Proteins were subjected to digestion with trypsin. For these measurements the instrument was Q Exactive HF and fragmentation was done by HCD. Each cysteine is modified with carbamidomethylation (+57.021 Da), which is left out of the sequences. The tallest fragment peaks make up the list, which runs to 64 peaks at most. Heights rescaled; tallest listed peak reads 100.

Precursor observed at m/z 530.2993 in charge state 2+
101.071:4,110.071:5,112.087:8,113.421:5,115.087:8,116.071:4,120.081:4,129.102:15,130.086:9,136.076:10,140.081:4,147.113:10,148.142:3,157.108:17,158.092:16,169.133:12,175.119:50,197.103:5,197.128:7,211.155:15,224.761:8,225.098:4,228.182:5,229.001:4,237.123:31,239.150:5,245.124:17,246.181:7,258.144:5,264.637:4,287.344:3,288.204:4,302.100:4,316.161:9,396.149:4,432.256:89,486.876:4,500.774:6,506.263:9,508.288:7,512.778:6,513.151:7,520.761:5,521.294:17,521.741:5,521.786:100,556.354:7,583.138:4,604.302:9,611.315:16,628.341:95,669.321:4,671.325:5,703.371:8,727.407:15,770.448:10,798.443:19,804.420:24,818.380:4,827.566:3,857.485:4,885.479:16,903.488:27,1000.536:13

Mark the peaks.
  175.119 y1 +R
  432.256 y4 +VAS
  604.302 y6 +GD
  703.371 y7 +V
  804.420 y8 +T
  903.488 y9 +V
  628.341 b6
  727.407 b7 +V
  798.443 b8 +A
  885.479 b9 +S
  157.108 y1-H2O
  158.092 y1-NH3
  245.124 y2-NH3
  316.161 y3-NH3
  239.150 b2-NH3
  611.315 b6-NH3
  228.182 a2
  770.448 a8
  857.485 a9
  521.294 parent-H2O^2+
  521.786 parent-NH3^2+
  258.144 internal-TVG
  112.087 Imm-R-NH3

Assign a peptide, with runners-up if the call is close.
1. RVTVGDVASR [firm, 99%]

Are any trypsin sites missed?
1 missed: after R1.

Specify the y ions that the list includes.
y1, y4, y6, y7, y8 and y9.

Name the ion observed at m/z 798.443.
mz=798.443; ion=b8; description=the first 8 residues (RVTVGDVA), charge 1+

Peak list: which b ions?
b6, b7, b8 and b9.